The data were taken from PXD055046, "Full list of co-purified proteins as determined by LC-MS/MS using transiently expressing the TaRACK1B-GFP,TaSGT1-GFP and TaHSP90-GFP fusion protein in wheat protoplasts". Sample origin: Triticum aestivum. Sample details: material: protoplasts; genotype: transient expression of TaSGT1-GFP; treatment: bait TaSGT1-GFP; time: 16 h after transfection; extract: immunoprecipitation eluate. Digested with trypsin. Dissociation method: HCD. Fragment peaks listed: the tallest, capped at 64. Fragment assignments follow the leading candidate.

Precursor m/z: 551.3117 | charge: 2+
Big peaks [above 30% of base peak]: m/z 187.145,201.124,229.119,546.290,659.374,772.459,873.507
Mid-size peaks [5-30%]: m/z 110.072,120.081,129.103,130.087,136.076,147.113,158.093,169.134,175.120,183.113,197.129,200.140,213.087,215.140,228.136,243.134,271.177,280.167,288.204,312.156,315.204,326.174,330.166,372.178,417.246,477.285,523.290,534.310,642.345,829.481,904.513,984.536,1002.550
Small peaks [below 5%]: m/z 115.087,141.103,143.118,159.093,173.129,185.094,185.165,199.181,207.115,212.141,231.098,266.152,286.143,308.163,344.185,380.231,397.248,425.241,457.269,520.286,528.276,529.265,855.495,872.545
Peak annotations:
175.120: y1 +R
288.204: y2 +L
417.246: y3 +E
546.290: y4 +E
659.374: y5 +L
772.459: y6 +I
873.507: y7 +T
1002.550: y8 +E
229.119: b2 +VE
330.166: b3 +T
158.093: y1-NH3
271.177: y2-NH3
528.276: y4-H2O
529.265: y4-NH3
642.345: y5-NH3
855.495: y7-H2O
984.536: y8-H2O
312.156: b3-H2O
425.241: b4-H2O
201.124: a2
187.145: int. TI-CO
197.129: int. TI-H2O
213.087: int. ET-H2O
215.140: int. TI
231.098: int. ET
243.134: int. LE
326.174: int. ETI-H2O
344.185: int. ETI
372.178: int. LEE
457.269: int. ETIL
Candidates:
- VETILEELR: firm, 99%
Modifications: none
Monoisotopic mass: 1100.6077 Da
Mass error: +1.0 ppm
Explained intensity: 74%
Backbone bonds with an ion: 8 of 8
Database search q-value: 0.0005
Residues whose order the peaks leave open: none